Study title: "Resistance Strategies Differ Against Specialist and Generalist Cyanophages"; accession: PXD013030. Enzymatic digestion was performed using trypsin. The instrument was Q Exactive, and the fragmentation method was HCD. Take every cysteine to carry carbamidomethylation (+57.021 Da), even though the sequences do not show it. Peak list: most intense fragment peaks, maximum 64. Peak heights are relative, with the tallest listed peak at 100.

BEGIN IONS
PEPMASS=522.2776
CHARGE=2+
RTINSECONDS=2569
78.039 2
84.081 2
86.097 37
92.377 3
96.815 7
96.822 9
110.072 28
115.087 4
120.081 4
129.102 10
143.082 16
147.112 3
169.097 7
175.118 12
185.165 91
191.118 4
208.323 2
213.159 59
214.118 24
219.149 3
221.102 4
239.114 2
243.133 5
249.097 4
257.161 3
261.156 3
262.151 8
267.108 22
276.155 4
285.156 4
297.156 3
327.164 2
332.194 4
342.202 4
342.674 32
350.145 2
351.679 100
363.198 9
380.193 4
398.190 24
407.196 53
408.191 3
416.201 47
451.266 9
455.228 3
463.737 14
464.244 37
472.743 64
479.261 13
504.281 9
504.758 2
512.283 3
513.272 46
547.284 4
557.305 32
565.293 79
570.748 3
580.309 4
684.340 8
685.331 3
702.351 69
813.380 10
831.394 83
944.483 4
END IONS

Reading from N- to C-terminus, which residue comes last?
R, arginine.

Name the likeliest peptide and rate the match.
VLEHTTTSR, 99%

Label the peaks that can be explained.
175.118 y1, 262.151 y2, 363.198 y3, 464.244 y4, 565.293 y5, 702.351 y6, 351.679 y6^2+, 831.394 y7, 416.201 y7^2+, 944.483 y8, 472.743 y8^2+, 213.159 b2, 342.202 b3, 479.261 b4, 580.309 b5, 547.284 y5-H2O, 684.340 y6-H2O, 685.331 y6-NH3, 342.674 y6-H2O^2+, 813.380 y7-H2O, 407.196 y7-H2O^2+, 463.737 y8-H2O^2+, 185.165 a2, 451.266 a4, 513.272 precursor-H2O^2+, 221.102 internal HT-H2O, 239.114 internal HT, 243.133 internal LE, 249.097 internal EH-H2O, 267.108 internal EH, 380.193 internal LEH, 86.097 immonium L/I, 110.072 immonium H

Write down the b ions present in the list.
b2, b3, b4 and b5.

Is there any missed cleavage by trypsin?
The peptide contains none.

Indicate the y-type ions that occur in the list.
y1, y2, y3, y4, y5, y6, y7 and y8.